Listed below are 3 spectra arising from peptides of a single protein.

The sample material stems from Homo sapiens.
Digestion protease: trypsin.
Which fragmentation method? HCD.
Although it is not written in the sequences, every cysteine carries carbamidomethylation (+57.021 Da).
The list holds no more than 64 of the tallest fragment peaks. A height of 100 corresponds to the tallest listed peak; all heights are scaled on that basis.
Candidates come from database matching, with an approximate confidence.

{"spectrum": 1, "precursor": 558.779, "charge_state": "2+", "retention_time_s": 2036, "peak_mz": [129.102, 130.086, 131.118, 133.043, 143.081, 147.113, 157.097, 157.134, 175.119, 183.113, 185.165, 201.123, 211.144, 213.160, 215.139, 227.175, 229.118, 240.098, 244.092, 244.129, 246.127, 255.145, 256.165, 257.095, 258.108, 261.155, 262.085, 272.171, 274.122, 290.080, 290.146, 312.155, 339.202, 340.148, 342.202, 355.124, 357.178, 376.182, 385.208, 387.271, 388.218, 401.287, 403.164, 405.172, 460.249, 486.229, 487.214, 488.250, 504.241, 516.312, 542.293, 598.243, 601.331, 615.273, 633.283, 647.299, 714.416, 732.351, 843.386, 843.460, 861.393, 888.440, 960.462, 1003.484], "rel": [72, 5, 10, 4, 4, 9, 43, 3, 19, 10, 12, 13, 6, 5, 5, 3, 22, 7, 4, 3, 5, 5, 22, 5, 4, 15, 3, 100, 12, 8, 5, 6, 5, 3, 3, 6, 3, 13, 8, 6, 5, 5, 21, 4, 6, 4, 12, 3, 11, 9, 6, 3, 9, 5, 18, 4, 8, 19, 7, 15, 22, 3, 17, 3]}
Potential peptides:
1. (carb)-IVEVEQDNK (prob. 99%)
Explained peaks:
mz,ion
129.102,a1
130.086,y1-NH3
147.113,y1
157.097,b1
201.123,int. VE-CO
229.118,int. VE
240.098,int. EQ-H2O
244.092,int. QD
244.129,y2-NH3
256.165,b2
258.108,int. EQ
261.155,y2
357.178,int. VEQ
376.182,y3
385.208,b3
486.229,y4-H2O
487.214,y4-NH3
504.241,y4
615.273,y5-H2O
633.283,y5
732.351,y6
843.386,y7-H2O
861.393,y7
960.462,y8

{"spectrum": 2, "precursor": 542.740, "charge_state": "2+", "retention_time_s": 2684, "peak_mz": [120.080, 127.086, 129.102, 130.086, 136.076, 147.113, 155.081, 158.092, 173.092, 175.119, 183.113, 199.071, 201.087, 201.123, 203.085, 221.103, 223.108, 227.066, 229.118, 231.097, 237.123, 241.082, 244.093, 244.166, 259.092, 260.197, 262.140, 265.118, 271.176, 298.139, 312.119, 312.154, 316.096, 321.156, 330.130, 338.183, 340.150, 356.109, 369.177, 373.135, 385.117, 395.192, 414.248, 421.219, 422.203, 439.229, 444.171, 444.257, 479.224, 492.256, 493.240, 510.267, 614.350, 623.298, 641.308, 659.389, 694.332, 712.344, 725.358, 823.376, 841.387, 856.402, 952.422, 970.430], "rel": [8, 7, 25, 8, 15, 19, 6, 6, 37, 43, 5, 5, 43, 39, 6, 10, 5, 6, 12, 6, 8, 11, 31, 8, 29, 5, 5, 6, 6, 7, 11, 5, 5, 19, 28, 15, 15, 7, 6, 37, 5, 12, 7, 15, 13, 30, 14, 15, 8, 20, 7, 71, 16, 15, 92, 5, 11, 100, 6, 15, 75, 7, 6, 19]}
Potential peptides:
1. (carb)-AEEAMATYR (prob. 99%)
Explained peaks:
mz,ion
136.076,imm(Y)
155.081,int. AT-H2O
158.092,y1-NH3
173.092,int. AT
175.119,y1
201.087,int. EA
203.085,int. AM
231.097,int. EE-CO
237.123,int. TY-CO
241.082,int. EE-H2O
244.093,b2
259.092,int. EE
265.118,int. TY
312.119,int. EEA-H2O
312.154,y5-H2O++
321.156,y5++
330.130,int. EEA
338.183,y2
373.135,b3
421.219,y3-H2O
422.203,y3-NH3
439.229,y3
444.171,b4
492.256,y4-H2O
493.240,y4-NH3
510.267,y4
623.298,y5-H2O
641.308,y5
694.332,y6-H2O
712.344,y6
823.376,y7-H2O
841.387,y7
952.422,y8-H2O
970.430,y8

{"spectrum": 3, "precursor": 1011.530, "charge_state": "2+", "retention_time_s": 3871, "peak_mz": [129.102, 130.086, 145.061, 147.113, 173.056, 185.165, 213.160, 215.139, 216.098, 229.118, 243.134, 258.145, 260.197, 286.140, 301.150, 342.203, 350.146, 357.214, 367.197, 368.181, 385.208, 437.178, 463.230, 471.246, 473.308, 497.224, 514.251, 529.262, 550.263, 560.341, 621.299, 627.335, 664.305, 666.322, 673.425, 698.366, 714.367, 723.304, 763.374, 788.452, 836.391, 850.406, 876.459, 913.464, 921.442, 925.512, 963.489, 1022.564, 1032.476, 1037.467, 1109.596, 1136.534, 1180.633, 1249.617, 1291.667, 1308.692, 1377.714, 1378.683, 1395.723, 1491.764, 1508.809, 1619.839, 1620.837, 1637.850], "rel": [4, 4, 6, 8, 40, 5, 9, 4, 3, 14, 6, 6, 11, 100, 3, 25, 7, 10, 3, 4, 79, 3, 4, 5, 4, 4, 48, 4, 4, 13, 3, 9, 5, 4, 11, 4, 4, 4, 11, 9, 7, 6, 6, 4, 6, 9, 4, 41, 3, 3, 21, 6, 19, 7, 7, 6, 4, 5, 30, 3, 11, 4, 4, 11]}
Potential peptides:
1. (carb)-ELVELSQASPHDISNVLK (prob. 99%)
Explained peaks:
mz,ion
129.102,y1-H2O
130.086,y1-NH3
145.061,a1
147.113,y1
173.056,b1
185.165,int. LV-CO
213.160,int. LV
215.139,int. EL-CO
216.098,int. SQ
229.118,int. VE
243.134,int. EL
258.145,a2
260.197,y2
286.140,b2
301.150,int. SNV
342.203,int. LVE
350.146,int. PHD
357.214,a3
367.197,b3-H2O
385.208,b3
437.178,int. SPHD
463.230,int. PHDI
473.308,y4
514.251,b4
550.263,int. PHDIS
560.341,y5
627.335,b5
664.305,int. PHDISN
666.322,b12-H2O++
673.425,y6
698.366,y13++
714.367,b6
788.452,y7
913.464,b8
925.512,y8
1022.564,y9
1109.596,y10
1180.633,y11
1291.667,y12-NH3
1308.692,y12
1377.714,y13-H2O
1395.723,y13
1508.809,y14
1619.839,y15-H2O
1620.837,y15-NH3
1637.850,y15

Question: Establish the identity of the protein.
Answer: Rho GTPase-activating protein 45 (ARHGAP45, Q92619).

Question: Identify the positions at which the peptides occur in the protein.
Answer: AEEAMATYR (459-467), ELVELSQASPHDISNVLK (817-834), IVEVEQDNK (916-924).

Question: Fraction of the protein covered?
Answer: 36 of 1136 amino acid residues (3%).